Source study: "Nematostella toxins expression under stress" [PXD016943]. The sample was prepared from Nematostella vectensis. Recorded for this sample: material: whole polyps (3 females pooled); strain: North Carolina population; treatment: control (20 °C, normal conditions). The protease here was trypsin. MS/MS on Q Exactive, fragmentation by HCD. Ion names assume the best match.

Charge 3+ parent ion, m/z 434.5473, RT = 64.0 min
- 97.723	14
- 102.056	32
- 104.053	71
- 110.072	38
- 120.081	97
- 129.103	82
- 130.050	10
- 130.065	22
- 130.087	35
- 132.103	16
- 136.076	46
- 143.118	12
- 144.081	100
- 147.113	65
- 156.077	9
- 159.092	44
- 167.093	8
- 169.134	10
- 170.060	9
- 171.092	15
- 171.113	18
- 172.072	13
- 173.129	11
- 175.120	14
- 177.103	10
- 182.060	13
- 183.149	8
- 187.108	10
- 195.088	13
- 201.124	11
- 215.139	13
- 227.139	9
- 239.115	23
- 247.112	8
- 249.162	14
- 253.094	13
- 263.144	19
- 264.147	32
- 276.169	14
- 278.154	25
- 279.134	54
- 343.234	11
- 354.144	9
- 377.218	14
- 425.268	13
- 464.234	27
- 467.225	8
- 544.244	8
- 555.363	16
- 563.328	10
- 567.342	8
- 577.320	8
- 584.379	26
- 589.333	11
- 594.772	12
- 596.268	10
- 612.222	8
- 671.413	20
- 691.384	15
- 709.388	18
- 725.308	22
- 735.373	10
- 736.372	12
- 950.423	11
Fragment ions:
* 147.113 = y1
* 278.154 = y2
* 464.234 = y3
* 577.320 = y4
* 950.423 = y7
* 544.244 = y8²⁺
* 594.772 = y9²⁺
* 215.139 = b2
* 467.225 = b4
* 596.268 = b5
* 725.308 = b6
* 129.103 = y1-H2O
* 130.087 = y1-NH3
* 354.144 = internal THD
* 102.056 = immonium E
* 104.053 = immonium M
* 110.072 = immonium H
* 159.092 = immonium W
Hits:
#1 LTHDEELWMK (0.99)
Formula: C58H88N14O18S
Precursor mass error: +6.1 ppm
Explained intensity: 38%
Cleavages seen: 9 of 9
Observed mass: 1300.620 Da
Specificity: one end was not made by the enzyme
Order not shown by the fragments: none